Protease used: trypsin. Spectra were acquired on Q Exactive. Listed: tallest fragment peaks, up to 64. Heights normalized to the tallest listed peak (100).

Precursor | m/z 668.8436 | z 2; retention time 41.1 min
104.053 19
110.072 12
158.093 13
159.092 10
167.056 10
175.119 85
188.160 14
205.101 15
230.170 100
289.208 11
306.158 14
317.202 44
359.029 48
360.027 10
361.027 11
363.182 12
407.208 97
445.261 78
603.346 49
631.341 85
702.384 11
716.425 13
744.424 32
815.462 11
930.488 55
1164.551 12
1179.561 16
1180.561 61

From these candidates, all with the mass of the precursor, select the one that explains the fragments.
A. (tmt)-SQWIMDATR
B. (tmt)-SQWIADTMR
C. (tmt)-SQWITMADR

B fits best.

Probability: 0.99
Peaks accounted for: 104.05 is imm M; 158.09 is y1-17; 159.09 is imm W; 175.12 is y1; 230.17 is intact tag; 289.21 is a1; 306.16 is y2; 317.20 is b1; 407.21 is y3; 445.26 is b2; 603.35 is a3; 631.34 is b3; 716.43 is a4; 744.42 is b4; 815.46 is b5; 930.49 is b6